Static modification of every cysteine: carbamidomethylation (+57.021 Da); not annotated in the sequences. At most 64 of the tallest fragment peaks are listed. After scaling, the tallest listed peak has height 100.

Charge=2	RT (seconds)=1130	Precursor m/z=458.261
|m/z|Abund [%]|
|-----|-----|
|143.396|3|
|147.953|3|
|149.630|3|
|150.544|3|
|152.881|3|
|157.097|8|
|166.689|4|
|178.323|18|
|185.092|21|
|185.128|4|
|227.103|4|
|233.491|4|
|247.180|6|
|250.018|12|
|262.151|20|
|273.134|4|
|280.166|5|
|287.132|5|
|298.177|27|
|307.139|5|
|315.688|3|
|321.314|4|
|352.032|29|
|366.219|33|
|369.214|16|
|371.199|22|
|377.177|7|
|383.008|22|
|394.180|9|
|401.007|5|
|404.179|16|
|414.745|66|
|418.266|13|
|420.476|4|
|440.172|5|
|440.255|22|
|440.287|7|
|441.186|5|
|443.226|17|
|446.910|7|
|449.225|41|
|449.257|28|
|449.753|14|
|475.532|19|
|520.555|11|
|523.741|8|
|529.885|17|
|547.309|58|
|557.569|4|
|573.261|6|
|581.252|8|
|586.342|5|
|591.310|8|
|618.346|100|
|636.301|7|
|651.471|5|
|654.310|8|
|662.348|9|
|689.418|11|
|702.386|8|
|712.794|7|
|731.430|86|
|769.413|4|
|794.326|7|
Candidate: SPLAESIAK
Conf.: near certain
Alternatives: none
Theoretical neutral mass: 914.5073 Da
Explained intensity: 51%
Observed mass: 914.507 Da
Annotated peaks: [(418.266, "y4"), (547.309, "y5"), (618.346, "y6"), (731.430, "y7"), (366.219, "y7²⁺"), (414.745, "y8²⁺"), (185.092, "b2"), (298.177, "b3"), (369.214, "b4"), (769.413, "b8"), (280.166, "b3-H2O"), (157.097, "a2"), (449.257, "p-H2O²⁺"), (449.753, "p-NH3²⁺"), (185.128, "internal-LA")]

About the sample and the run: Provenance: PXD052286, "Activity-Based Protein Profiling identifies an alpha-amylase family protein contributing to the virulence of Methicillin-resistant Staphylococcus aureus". The sample was taken from Staphylococcus aureus. Activity-based protein profiling was used to find active retaining glycosidases in methicillin-resistant Staphylococcus aureus as possible drug targets. Live USA300 JE2 cells were labelled with a cocktail of three biotinylated glycosidase probes or with DMSO vehicle, in three biological replicates, and the probe-bound proteins were enriched on streptavidin and identified by LC-MS/MS. Candidate enzymes were then tested by CRISPRi silencing for growth, biofilm formation and virulence. Recorded for this sample: strain: USA300 JE2; material: cells; medium: tryptic soy agar with 100 mM MgCl2; time: 24 h growth; extract: streptavidin enrichment of probe-labelled proteins. The enzyme used for digestion was trypsin. These are CID spectra acquired on LTQ Orbitrap.